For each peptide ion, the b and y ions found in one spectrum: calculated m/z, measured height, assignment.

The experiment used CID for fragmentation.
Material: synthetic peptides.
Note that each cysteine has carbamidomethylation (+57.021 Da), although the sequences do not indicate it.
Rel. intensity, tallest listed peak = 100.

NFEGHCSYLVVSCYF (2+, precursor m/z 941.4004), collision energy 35
262.12 1 b2
329.15 12 y2
391.16 2 b3
448.18 1 b4
489.18 9 y3
498.19 1 b8^2
554.73 1 b9^2
576.21 27 y4
585.24 1 b5
604.26 12 b10^2
653.80 12 b11^2
675.28 30 y5
697.31 5 b12^2
717.81 1 y11^2
745.27 2 b6
746.32 1 y12^2
774.35 16 y6
777.33 7 b13^2
810.84 5 y13^2
832.30 3 b7
884.38 2 y14^2
887.43 10 y7
995.37 12 b8
1050.50 2 y8
1108.45 27 b9
1137.53 1 y9
1207.52 84 b10
1297.56 1 y10
1306.59 100 b11
1393.62 14 b12
1434.62 1 y11
1491.64 2 y12
1553.65 7 b13
1620.68 1 y13
1716.71 1 b14

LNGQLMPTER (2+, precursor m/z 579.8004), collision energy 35
175.12 3 y1
228.13 6 b2
285.16 4 b3
304.16 2 y2
317.15 1 y5^2
405.21 4 y3
413.21 9 b4
437.73 6 y7^2
466.24 5 y8^2
502.26 100 y4
523.26 6 y9^2
526.30 20 b5
633.30 62 y5
657.34 22 b6
746.39 35 y6
754.39 3 b7
855.44 1 b8
874.45 7 y7
931.47 25 y8
984.48 2 b9
1045.51 1 y9

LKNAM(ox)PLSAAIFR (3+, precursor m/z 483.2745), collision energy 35
161.60 1 y2^2
175.12 1 y1
214.14 1 b4^2
218.14 1 y3^2
242.19 3 b2
253.66 2 y4^2
287.65 7 b5^2
289.18 4 y5^2
322.19 19 y2
336.18 9 b6^2
356.23 1 b3
389.23 1 y7^2
392.72 88 b7^2
427.27 11 b4
435.27 33 y3
436.24 37 b8^2
437.76 45 y8^2
471.76 31 b9^2
506.31 41 y4
507.28 34 b10^2
511.28 7 y9^2
546.80 1 y10^2
563.82 11 b11^2
574.30 33 b5
577.35 31 y5
603.82 4 y11^2
637.35 2 b12^2
664.38 100 y6
667.87 3 y12^2
671.35 3 b6
777.46 1 y7
784.44 7 b7
871.47 3 b8
874.51 6 y8
942.51 2 b9
1013.54 1 b10
1021.55 1 y9
1126.63 1 b11